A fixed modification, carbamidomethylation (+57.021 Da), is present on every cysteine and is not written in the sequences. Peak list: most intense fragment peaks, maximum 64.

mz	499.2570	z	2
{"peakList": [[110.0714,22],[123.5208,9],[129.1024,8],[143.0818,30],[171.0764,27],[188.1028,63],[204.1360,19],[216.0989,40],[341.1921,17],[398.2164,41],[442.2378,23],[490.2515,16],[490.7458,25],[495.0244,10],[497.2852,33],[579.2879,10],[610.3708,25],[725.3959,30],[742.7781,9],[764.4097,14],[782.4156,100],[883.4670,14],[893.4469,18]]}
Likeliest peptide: NTGDIVGHGK
Confidence in the match: 99%
Chemical formula: C41H68N14O15 | Calculated mass: 996.4989 Da | Explained intensity: 81% | Bond coverage: 8 of 9 | From protein: Uncharacterized protein (RvY_00941-1, A0A1D1UPX2) | Position in protein: 276-285 | Protein's organism: Ramazzottius varieornatus | Measured neutral mass: 996.499 Da | Residues the ladder does not order: G9-K10
Interpreted peaks:
110.07  imm. H
129.10  y1-H2O
188.10  a2
204.14  y2
216.10  b2
341.19  y3
398.22  y4
442.24  y9++
490.25  precursor-H2O++
490.75  precursor-NH3++
497.29  y5
610.37  y6
725.40  y7
764.41  y8-H2O
782.42  y8
883.47  y9

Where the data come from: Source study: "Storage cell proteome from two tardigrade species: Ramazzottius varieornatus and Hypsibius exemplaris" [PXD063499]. The study's record names Ramazzottius varieornatus and Hypsibius exemplaris. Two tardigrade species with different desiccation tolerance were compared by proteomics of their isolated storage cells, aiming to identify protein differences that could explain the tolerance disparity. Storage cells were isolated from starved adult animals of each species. The sample: material: storage cells; treatment: starved 48 h. Proteins were proteolysed with trypsin. The spectra come from Orbitrap Exploris 480, and fragmentation was by HCD.